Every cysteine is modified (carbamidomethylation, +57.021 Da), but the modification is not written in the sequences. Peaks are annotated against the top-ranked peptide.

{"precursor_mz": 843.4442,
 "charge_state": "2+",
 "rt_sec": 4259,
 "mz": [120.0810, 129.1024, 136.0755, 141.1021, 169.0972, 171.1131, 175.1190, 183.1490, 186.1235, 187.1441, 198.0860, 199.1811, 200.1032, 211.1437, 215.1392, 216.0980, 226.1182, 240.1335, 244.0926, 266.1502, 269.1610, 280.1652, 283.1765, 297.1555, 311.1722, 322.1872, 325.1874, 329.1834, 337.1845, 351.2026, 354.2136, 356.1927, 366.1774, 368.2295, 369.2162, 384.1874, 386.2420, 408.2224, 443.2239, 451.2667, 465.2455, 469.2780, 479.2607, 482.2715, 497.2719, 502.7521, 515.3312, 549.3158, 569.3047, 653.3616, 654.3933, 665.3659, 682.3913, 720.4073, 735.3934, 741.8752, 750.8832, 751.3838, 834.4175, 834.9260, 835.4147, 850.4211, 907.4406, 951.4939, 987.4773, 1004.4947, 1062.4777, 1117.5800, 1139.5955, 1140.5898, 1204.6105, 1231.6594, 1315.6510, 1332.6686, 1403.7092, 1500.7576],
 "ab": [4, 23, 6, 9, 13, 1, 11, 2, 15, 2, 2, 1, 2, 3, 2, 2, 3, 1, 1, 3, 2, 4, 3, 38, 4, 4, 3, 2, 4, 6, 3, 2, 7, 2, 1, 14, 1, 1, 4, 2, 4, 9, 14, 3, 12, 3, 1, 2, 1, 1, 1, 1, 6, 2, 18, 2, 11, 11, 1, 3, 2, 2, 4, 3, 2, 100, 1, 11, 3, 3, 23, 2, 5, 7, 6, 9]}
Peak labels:
175.12 y1+
322.19 y2+
549.32 y4+
735.39 y5+
850.42 y6+
907.44 y7+
1004.49 y8+
502.75 y8++
1117.58 y9+
1204.61 y10+
1332.67 y11+
1403.71 y12+
1500.76 y13+
750.88 y13++
186.12 b2+
283.18 b3+
354.21 b4+
482.27 b5+
569.30 b6+
682.39 b7+
951.49 b10+
987.48 y8-NH3+
1315.65 y11-NH3+
741.88 y13-H2O++
169.10 b2-NH3+
266.15 b3-NH3+
337.18 b4-NH3+
465.25 b5-NH3+
665.37 b7-NH3+
654.39 a7+
834.93 parent-NH3++
183.15 internal-LP-CO
198.09 internal-QS-H2O
200.10 internal-AQ
211.14 internal-LP
216.10 internal-QS
297.16 internal-PAQ
311.17 internal-QSL-H2O
329.18 internal-QSL
384.19 internal-PAQS
497.27 internal-PAQSL
120.08 imm F
751.38 y13++ M+1
Proposed sequence: GKPAQSLPGDWNIFR - 99%
Molecular formula: C77H116N22O21
Calculated mass: 1684.8685 Da
Precursor error: +3.1 ppm
Share of listed intensity explained: 75%
Precursor neutral mass: 1684.874 Da
Order not fixed by the main ion series: G1-K2, N12-I13

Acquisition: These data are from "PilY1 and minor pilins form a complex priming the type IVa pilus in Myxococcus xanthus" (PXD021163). Species: Myxococcus xanthus DK 1622. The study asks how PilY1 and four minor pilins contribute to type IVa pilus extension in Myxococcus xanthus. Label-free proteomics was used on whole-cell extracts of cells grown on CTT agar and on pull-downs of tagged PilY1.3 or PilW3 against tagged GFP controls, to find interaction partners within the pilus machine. Conditions of this sample: strain: DK1622 derivative. Enzyme: trypsin. The mass spectrometer used for acquisition was Q Exactive.